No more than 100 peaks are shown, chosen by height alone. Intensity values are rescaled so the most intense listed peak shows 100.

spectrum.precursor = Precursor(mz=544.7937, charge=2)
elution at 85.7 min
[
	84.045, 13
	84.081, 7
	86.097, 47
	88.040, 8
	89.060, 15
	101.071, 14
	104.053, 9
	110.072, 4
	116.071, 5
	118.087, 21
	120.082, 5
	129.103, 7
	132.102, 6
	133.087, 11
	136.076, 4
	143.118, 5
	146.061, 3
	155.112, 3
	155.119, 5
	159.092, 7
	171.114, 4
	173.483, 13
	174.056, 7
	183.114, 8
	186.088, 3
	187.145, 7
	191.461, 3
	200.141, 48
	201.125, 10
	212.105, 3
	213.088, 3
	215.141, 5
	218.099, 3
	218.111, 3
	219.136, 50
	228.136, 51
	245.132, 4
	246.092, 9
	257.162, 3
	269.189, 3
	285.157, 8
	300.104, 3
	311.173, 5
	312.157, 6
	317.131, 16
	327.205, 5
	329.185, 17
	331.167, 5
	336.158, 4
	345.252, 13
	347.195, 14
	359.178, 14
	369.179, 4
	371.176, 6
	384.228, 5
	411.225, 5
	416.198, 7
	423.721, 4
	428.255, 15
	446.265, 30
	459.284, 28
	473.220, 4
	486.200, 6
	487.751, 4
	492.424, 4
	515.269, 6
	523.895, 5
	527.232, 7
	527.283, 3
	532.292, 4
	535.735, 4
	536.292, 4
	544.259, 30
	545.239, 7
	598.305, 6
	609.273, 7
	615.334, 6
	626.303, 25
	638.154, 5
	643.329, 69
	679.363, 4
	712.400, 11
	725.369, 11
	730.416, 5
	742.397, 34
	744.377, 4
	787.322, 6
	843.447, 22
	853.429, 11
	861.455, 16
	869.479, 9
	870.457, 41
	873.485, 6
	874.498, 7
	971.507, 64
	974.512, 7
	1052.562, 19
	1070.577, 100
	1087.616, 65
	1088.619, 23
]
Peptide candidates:
* NLMNAVVQTV, probability 0.99
PTMs: none | Formula: C46H81N13O15S | Backbone bonds with an ion: 7 of 9
Annotation:
84.045: imm(Q-NH3)
86.097: imm(L/I)
101.071: imm(Q)
104.053: imm(M)
118.087: y1+
143.118: internal-AV-CO
171.114: internal-AV
186.088: internal-NA
200.141: a2+
201.125: y2-H2O+
218.099: internal-MN-CO
219.136: y2+
228.136: b2+
245.132: internal-LM
246.092: internal-MN
285.157: internal-NAV
317.131: internal-MNA
327.205: internal-VVQ
329.185: y3-H2O+
347.195: y3+
359.178: b3+
384.228: internal-NAVV
416.198: internal-MNAV
428.255: y4-H2O+
446.265: y4+
473.220: b4+
527.232: b5-NH3+
615.334: a6+
626.303: b6-NH3+
643.329: b6+
712.400: y7-H2O+
725.369: b7-NH3+
730.416: y7+
742.397: b7+
843.447: y8-H2O+
853.429: b8-NH3+
861.455: y8+
870.457: b8+
971.507: b9+

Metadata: Taxonomy: Homo sapiens. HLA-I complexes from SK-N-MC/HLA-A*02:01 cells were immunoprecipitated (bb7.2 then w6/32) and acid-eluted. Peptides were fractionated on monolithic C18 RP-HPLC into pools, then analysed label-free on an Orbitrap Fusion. Keep in mind that nobody digested this sample with a protease before measuring it. Spectra were acquired on Orbitrap Fusion.